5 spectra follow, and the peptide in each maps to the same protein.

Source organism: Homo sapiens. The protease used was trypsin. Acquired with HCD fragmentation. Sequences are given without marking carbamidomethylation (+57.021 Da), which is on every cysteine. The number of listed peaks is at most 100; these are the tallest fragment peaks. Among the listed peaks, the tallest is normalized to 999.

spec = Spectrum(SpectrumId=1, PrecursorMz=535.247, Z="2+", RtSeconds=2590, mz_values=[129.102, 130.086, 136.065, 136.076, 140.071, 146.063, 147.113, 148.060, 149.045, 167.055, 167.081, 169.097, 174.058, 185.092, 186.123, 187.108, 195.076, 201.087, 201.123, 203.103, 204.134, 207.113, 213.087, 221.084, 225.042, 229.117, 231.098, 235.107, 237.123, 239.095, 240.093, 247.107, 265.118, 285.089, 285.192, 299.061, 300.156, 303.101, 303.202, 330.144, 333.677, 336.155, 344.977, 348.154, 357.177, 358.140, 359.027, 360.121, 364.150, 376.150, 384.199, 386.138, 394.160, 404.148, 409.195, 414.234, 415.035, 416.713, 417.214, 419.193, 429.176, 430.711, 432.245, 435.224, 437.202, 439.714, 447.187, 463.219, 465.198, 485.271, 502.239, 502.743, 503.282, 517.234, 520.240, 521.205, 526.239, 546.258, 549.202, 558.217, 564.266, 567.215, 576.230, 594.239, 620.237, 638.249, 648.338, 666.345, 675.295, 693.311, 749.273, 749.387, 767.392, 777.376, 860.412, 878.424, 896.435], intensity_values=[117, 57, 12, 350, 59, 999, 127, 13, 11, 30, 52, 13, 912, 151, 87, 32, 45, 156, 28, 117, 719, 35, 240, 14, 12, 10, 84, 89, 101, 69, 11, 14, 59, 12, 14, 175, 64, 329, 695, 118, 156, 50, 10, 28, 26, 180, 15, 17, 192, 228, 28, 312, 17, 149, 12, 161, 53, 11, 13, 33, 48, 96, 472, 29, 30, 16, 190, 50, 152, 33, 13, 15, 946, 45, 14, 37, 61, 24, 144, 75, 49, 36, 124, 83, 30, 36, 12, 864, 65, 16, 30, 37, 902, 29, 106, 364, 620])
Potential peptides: {"[Acetyl]-METYAEVGK": "99%"}
Peak annotations: {"147.113": "y_1", "204.134": "y_2", "303.202": "y_3", "432.245": "y_4", "503.282": "y_5", "666.345": "y_6", "333.677": "y_6++", "767.392": "y_7", "384.199": "y_7++", "896.435": "y_8", "174.058": "b_1", "303.101": "b_2", "404.148": "b_3", "567.215": "b_4", "638.249": "b_5", "129.102": "y_1-H2O", "130.086": "y_1-NH3", "186.123": "y_2-H2O", "187.108": "y_2-NH3", "285.192": "y_3-H2O", "414.234": "y_4-H2O", "485.271": "y_5-H2O", "648.338": "y_6-H2O", "749.387": "y_7-H2O", "878.424": "y_8-H2O", "439.714": "y_8-H2O++", "285.089": "b_2-H2O", "386.138": "b_3-H2O", "549.202": "b_4-H2O", "620.237": "b_5-H2O", "146.063": "a_1", "376.150": "a_3", "526.239": "precursor-H2O++", "201.087": "int AE", "201.123": "int EV-CO", "203.103": "int ET-CO", "207.113": "int YA-CO", "213.087": "int ET-H2O", "229.117": "int EV", "231.098": "int ET", "235.107": "int YA", "237.123": "int TY-CO", "247.107": "int TY-H2O", "265.118": "int TY", "300.156": "int AEV", "336.155": "int TYA", "357.177": "int AEVG", "364.150": "int YAE", "394.160": "int ETY", "463.219": "int YAEV", "465.198": "int ETYA", "136.076": "immonium Y"}

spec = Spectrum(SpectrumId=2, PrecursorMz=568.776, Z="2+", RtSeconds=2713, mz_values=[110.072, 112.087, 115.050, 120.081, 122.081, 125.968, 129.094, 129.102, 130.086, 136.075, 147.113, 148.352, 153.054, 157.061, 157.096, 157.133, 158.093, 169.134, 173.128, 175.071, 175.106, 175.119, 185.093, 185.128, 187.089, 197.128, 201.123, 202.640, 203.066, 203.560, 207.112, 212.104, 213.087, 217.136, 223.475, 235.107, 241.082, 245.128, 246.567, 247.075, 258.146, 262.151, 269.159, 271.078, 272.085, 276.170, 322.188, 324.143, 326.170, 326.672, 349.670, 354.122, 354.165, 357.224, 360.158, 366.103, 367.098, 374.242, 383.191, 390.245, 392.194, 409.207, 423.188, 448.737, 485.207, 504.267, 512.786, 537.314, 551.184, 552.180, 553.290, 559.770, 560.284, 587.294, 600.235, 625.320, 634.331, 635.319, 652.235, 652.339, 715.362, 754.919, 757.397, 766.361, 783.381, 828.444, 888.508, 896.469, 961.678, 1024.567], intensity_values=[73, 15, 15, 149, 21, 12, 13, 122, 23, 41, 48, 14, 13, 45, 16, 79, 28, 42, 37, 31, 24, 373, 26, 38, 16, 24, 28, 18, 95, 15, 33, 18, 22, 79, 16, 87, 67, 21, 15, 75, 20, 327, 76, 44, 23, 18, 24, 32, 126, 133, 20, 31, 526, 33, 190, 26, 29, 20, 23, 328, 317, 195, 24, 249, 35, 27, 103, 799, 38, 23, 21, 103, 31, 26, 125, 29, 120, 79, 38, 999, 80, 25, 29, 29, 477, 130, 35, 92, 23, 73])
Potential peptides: {"[Gln->pyro-Glu]-QELMDFKSR": "99%"}
Peak annotations: {"175.119": "y_1", "262.151": "y_2", "390.245": "y_3", "537.314": "y_4", "269.159": "y_4++", "652.339": "y_5", "326.672": "y_5++", "783.381": "y_6", "392.194": "y_6++", "896.469": "y_7", "448.737": "y_7++", "241.082": "b_2", "354.165": "b_3", "485.207": "b_4", "600.235": "b_5", "158.093": "y_1-NH3", "634.331": "y_5-H2O", "635.319": "y_5-NH3", "766.361": "y_6-NH3", "383.191": "y_6-H2O++", "213.087": "a_2", "326.170": "a_3", "559.770": "precursor-H2O++", "247.075": "int MD", "276.170": "int FK", "360.158": "int LMD", "112.087": "immonium R-NH3", "120.081": "immonium F"}

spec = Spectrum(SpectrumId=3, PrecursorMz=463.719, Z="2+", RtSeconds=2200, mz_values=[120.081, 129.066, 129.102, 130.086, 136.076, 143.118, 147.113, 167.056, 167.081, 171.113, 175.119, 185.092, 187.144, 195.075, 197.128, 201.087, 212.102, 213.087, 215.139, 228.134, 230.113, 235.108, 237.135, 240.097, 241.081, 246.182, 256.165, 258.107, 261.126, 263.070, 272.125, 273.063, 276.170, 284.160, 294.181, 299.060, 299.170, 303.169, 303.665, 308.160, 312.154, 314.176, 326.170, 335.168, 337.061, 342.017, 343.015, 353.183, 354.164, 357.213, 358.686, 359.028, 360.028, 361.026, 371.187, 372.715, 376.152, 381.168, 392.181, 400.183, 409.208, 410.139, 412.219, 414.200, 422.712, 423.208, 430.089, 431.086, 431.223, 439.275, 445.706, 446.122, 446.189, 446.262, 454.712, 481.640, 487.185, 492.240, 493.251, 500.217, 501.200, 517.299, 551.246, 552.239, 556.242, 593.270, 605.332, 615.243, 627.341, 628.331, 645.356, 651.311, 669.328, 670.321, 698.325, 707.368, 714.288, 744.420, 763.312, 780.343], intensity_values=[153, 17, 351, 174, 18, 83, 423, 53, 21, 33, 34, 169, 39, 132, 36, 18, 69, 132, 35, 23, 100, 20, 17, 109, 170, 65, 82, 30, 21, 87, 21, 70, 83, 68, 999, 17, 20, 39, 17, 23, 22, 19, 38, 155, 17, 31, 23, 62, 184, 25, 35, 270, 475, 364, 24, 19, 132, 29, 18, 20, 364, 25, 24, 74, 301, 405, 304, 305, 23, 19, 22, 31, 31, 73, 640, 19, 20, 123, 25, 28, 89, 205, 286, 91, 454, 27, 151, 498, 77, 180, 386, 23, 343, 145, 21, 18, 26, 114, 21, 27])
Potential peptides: {"QELM[Oxidation]DFK": "99%"}
Peak annotations: {"147.113": "y_1", "294.181": "y_2", "409.208": "y_3", "556.242": "y_4", "669.328": "y_5", "335.168": "y_5++", "258.107": "b_2", "129.102": "y_1-H2O", "130.086": "y_1-NH3", "276.170": "y_2-H2O", "392.181": "y_3-NH3", "605.332": "y_5-CH4SO", "651.311": "y_5-H2O", "303.169": "y_5-CH4SO++", "240.097": "b_2-H2O", "241.081": "b_2-NH3", "353.183": "b_3-H2O", "354.164": "b_3-NH3", "500.217": "b_4-H2O", "501.200": "b_4-NH3", "615.243": "b_5-H2O", "230.113": "a_2", "454.712": "precursor-H2O++", "261.126": "int LM[Oxidation]", "263.070": "int M[Oxidation]D", "376.152": "int LM[Oxidation]D", "410.139": "int M[Oxidation]DF", "120.081": "immonium F"}

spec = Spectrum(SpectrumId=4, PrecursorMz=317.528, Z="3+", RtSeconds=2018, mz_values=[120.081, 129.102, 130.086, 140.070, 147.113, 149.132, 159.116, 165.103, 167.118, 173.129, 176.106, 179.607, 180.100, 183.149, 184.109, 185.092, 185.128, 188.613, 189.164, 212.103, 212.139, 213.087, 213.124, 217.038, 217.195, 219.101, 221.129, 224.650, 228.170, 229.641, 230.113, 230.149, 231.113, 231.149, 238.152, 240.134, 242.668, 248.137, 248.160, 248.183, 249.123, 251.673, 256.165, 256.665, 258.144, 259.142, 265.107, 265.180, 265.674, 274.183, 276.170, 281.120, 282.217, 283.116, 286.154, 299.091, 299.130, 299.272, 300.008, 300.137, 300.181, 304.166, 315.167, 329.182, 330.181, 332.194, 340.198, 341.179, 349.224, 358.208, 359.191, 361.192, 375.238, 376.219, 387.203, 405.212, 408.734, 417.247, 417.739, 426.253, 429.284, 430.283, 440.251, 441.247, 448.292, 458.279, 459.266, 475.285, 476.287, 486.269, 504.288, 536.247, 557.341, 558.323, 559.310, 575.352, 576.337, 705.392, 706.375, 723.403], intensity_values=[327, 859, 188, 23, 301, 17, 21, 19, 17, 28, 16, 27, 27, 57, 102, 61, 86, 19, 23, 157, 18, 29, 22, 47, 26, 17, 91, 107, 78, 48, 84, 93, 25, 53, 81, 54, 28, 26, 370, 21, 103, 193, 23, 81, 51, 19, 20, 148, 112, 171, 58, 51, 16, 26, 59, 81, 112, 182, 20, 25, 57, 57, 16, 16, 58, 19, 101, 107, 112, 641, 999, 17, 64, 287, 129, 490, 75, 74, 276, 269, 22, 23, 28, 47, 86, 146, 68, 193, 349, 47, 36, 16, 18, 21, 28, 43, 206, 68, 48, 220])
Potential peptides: {"VKFTVQTK": "99%"}
Peak annotations: {"147.113": "y_1", "248.160": "y_2", "376.219": "y_3", "188.613": "y_3++", "475.285": "y_4", "576.337": "y_5", "723.403": "y_6", "426.253": "y_7++", "228.170": "b_2", "375.238": "b_3", "476.287": "b_4", "575.352": "b_5", "129.102": "y_1-H2O", "130.086": "y_1-NH3", "230.149": "y_2-H2O", "359.191": "y_3-NH3", "180.100": "y_3-NH3++", "559.310": "y_5-NH3", "705.392": "y_6-H2O", "706.375": "y_6-NH3", "417.247": "y_7-H2O++", "417.739": "y_7-NH3++", "358.208": "b_3-NH3", "179.607": "b_3-NH3++", "458.279": "b_4-H2O", "229.641": "b_4-H2O++", "557.341": "b_5-H2O", "558.323": "b_5-NH3", "448.292": "a_4", "212.103": "int QT-H2O", "221.129": "int FT-CO", "230.113": "int QT", "231.113": "int FT-H2O", "249.123": "int FT", "276.170": "int KF", "329.182": "int TVQ", "120.081": "immonium F"}

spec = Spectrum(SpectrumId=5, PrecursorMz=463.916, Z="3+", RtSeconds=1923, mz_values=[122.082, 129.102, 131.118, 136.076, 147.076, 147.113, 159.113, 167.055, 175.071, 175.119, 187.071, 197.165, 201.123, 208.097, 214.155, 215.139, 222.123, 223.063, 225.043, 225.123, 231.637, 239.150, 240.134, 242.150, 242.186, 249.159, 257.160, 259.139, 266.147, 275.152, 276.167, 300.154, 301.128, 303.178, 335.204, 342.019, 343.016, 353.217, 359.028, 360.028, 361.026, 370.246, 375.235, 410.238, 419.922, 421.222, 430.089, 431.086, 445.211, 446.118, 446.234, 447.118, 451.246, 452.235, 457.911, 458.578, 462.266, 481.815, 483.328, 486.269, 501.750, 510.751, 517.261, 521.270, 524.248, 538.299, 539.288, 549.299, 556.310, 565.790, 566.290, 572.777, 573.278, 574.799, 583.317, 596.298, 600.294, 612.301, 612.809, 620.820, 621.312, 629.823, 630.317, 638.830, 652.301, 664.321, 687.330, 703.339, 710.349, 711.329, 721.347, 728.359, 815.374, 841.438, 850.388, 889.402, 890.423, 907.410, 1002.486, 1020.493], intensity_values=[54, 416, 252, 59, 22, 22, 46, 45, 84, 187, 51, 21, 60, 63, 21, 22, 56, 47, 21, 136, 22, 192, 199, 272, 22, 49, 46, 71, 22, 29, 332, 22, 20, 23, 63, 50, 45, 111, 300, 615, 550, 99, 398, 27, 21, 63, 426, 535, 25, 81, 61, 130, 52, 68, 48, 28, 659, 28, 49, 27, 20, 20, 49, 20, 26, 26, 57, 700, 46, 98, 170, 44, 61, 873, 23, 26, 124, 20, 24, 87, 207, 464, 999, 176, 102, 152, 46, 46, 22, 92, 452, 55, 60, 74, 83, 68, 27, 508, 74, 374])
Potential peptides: {"LQKLGEGDSSVTR": "99%"}
Peak annotations: {"175.119": "y_1", "276.167": "y_2", "375.235": "y_3", "462.266": "y_4", "231.637": "y_4++", "549.299": "y_5", "275.152": "y_5++", "664.321": "y_6", "721.347": "y_7", "850.388": "y_8", "907.410": "y_9", "1020.493": "y_10", "510.751": "y_10++", "574.799": "y_11++", "638.830": "y_12++", "242.150": "b_2", "370.246": "b_3", "483.328": "b_4", "841.438": "b_8", "421.222": "b_8++", "259.139": "y_2-NH3", "266.147": "y_5-H2O++", "703.339": "y_7-H2O", "889.402": "y_9-H2O", "1002.486": "y_10-H2O", "501.750": "y_10-H2O++", "565.790": "y_11-H2O++", "566.290": "y_11-NH3++", "629.823": "y_12-H2O++", "630.317": "y_12-NH3++", "225.123": "b_2-NH3", "353.217": "b_3-NH3", "214.155": "a_2", "457.911": "precursor-H2O+++", "147.076": "int SS-CO", "175.071": "int SS", "187.071": "int GE", "201.123": "int VT", "242.186": "int KL", "257.160": "int QK", "300.154": "int LGE"}

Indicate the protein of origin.
Sorting nexin-32 (SNX32, Q86XE0).

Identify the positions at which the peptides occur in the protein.
METYAEVGK (1-9), VKFTVQTK (40-47), LQKLGEGDSSVTR (101-113), QELMDFK (357-363), QELMDFKSR (357-365).

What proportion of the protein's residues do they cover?
A total of 39 of 403 residues (10%).